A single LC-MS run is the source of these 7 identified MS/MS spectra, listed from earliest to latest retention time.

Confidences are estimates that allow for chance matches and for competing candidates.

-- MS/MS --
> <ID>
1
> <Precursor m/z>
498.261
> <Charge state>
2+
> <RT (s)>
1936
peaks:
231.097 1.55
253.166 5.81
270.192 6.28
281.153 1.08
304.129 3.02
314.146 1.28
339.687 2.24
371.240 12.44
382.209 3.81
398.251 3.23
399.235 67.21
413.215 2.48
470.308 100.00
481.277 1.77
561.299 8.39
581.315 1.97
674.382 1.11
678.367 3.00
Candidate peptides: {"SSFLPTTSR": 0.90}
Chemical formula: C43H70N12O15
Theoretical neutral mass: 994.5084 Da
Species: Chaetomium thermophilum
Annotated peaks: 561.299 (y5); 281.153 (y5^2); 674.382 (y6); 304.129 (b3-18)

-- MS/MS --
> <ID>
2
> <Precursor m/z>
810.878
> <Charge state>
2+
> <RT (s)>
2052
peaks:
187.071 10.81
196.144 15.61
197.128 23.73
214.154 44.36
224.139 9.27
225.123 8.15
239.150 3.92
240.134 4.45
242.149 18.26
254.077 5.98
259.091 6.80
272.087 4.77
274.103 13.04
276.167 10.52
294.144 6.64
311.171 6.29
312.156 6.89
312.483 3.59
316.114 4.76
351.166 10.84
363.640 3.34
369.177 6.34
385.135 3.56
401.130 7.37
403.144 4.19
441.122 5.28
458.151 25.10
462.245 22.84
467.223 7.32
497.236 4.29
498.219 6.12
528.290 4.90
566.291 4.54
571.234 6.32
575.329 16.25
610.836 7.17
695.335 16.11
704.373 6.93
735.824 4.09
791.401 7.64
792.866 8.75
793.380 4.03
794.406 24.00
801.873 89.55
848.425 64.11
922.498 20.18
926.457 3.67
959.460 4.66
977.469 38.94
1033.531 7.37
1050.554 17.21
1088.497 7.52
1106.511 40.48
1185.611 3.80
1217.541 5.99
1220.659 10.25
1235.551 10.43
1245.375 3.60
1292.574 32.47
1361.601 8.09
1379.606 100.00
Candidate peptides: {"QLSGEEEGSEIWTR": 0.99}
Chemical formula: C68H105N19O27
Theoretical neutral mass: 1619.7427 Da
Species: Chaetomium thermophilum
Annotated peaks: 276.167 (y2); 462.245 (y3); 575.329 (y4); 704.373 (y5); 791.401 (y6); 848.425 (y7); 977.469 (y8); 1106.511 (y9); 1235.551 (y10); 1292.574 (y11); 1379.606 (y12); 242.149 (b2); 959.460 (y8-18); 1088.497 (y9-18); 1217.541 (y10-18); 1361.601 (y12-18); 224.139 (b2-18); 225.123 (b2-17); 311.171 (b3-18); 312.156 (b3-17); 369.177 (b4-17); 497.236 (b5-18); 498.219 (b5-17); 214.154 (a2); 801.873 (prec-18^2); 187.071 (int GE); 259.091 (int EE); 274.103 (int SGE); 316.114 (int GEE); 403.144 (int SGEE)

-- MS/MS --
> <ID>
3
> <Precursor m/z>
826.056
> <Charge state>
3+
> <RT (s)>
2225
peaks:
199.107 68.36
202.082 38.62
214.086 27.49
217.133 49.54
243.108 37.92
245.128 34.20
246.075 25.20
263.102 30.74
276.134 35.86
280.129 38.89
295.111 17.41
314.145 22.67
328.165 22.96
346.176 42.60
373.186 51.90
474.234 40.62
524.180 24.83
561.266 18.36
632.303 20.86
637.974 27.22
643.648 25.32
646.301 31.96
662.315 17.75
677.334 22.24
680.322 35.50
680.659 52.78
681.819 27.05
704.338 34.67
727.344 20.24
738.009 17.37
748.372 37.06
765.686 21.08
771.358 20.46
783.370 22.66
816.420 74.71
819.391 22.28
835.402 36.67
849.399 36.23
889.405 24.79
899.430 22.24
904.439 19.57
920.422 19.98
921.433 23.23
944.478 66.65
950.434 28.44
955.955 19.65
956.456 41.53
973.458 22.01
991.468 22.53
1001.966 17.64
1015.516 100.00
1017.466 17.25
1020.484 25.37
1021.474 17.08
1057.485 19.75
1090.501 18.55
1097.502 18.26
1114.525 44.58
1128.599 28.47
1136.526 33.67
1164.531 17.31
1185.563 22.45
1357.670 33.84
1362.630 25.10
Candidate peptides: {"TPFQSTLESYHAPTHVNQASNF": 0.85, "PTFQSTLESYHAPTHVNQASNF": 0.15}
The order of two neighbouring residues is in doubt.
Chemical formula: C110H158N30O36
Theoretical neutral mass: 2475.1455 Da
Species: Chaetomium thermophilum
Annotated peaks, assuming the first: 280.129 (y2); 1017.466 (y9); 1114.525 (y10); 1185.563 (y11); 1001.966 (y18^2); 199.107 (b2); 346.176 (b3); 474.234 (b4); 561.266 (b5); 662.315 (b6); 904.439 (b8); 991.468 (b9); 646.301 (b11^2); 1362.630 (b12); 681.819 (b12^2); 849.399 (b15^2); 955.955 (b17^2); 263.102 (y2-17); 1097.502 (y10-17); 1057.485 (y19-17^2); 328.165 (b3-18); 973.458 (b9-18); 1136.526 (b10-18); 1090.501 (b20-17^2); 314.145 (int NQA); 373.186 (int PFQ); 677.334 (int PTHVNQ); 956.456 (b17^2+i)
Probably mixed in: FM[+15.9949]NDIAGAPELGSTGR (2+, m/z 826.39): 295.111 (b2); 524.180 (b4); 816.420 (y8); 944.478 (y10); 1015.516 (y11); 1128.599 (y12); 1357.670 (y14)

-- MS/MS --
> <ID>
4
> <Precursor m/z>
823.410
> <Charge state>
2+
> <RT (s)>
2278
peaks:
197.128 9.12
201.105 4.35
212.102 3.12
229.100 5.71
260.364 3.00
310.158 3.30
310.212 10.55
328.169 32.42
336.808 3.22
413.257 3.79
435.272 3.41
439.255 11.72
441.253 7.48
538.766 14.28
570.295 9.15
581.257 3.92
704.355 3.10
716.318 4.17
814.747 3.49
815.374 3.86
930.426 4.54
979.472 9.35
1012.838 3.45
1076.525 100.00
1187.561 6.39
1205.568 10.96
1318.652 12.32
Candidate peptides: {"MPVLEPPEQEYSVK": 0.90}
Chemical formula: C74H116N16O24S
Theoretical neutral mass: 1644.8069 Da
Species: Chaetomium thermophilum
Annotated peaks: 979.472 (y8); 1076.525 (y9); 538.766 (y9^2); 1205.568 (y10); 1318.652 (y11); 229.100 (b2); 328.169 (b3); 441.253 (b4); 570.295 (b5); 1187.561 (y10-18); 310.158 (b3-18); 201.105 (a2); 413.257 (a4); 197.128 (int PV); 310.212 (int PVL); 439.255 (int PVLE); 581.257 (int PPEQE)

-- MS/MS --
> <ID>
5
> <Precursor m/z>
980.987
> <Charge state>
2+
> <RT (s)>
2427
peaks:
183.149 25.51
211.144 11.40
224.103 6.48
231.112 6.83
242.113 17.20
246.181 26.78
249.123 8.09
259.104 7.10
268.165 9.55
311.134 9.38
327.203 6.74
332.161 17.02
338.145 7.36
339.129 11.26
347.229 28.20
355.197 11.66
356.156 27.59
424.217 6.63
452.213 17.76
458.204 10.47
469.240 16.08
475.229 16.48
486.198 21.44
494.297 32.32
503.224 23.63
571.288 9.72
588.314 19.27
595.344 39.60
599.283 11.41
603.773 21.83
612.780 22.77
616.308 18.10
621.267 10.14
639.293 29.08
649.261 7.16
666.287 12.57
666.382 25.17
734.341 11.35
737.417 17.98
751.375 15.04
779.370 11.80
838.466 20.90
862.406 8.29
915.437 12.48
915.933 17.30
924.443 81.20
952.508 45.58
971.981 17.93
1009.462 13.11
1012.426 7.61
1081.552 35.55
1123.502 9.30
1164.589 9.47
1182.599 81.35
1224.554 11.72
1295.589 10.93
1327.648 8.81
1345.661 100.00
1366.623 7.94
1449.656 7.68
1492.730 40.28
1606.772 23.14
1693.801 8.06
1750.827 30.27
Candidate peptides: {"LPGSNFYTENTAATFTVK": 0.99}
Chemical formula: C89H133N21O29
Theoretical neutral mass: 1959.9578 Da
Species: Chaetomium thermophilum
Annotated peaks: 246.181 (y2); 347.229 (y3); 494.297 (y4); 595.344 (y5); 666.382 (y6); 737.417 (y7); 838.466 (y8); 952.508 (y9); 1081.552 (y10); 1182.599 (y11); 1345.661 (y12); 1492.730 (y13); 1606.772 (y14); 1693.801 (y15); 1750.827 (y16); 924.443 (y17^2); 211.144 (b2); 268.165 (b3); 355.197 (b4); 469.240 (b5); 616.308 (b6); 779.370 (b7); 1009.462 (b9); 1123.502 (b10); 1224.554 (b11); 1295.589 (b12); 1366.623 (b13); 1164.589 (y11-18); 1327.648 (y12-18); 915.437 (y17-18^2); 915.933 (y17-17^2); 452.213 (b5-17); 599.283 (b6-17); 862.406 (b8-18); 1449.656 (b14-18); 183.149 (a2); 327.203 (a4); 588.314 (a6); 751.375 (a7); 971.981 (prec-18^2); 224.103 (int PGS-18); 231.112 (int TF-18); 242.113 (int PGS); 249.123 (int TF); 259.104 (int GSN); 356.156 (int PGSN); 503.224 (int PGSNF); 666.287 (int PGSNFY)

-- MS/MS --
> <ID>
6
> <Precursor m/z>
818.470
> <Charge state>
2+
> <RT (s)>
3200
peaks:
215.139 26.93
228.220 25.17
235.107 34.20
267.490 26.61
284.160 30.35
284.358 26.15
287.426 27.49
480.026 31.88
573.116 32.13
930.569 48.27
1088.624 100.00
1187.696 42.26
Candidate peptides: {"LTSFVSALQTVTGALK": 0.90}
Chemical formula: C74H126N18O23
Theoretical neutral mass: 1634.9243 Da
Species: Chaetomium thermophilum
Annotated peaks: 930.569 (y9); 1088.624 (y11); 1187.696 (y12); 215.139 (b2); 284.160 (b3-18); 235.107 (int SF)

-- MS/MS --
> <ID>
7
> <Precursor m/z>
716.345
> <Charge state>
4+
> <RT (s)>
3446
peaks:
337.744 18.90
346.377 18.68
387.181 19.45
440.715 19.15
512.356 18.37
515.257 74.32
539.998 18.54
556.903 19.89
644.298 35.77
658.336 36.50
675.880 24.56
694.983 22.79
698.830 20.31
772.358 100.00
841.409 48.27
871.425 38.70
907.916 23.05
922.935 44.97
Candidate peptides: {"TKEDAIAFAEKQGYEYFVQEPNER": 0.90}
Chemical formula: C128H188N32O43
Theoretical neutral mass: 2861.3508 Da
Species: Chaetomium thermophilum
Annotated peaks: 515.257 (y4); 644.298 (y5); 772.358 (y6); 871.425 (y7); 658.336 (b6); 841.409 (b15^2); 922.935 (b16^2)

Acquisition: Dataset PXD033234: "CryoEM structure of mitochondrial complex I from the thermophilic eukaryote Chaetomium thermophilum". organism=Thermochaetoides thermophila. Recorded for this sample: material: purified mitochondrial complex I. The peptides come from proteins digested with trypsin. Instrument and fragmentation method: Orbitrap Fusion Lumos, HCD.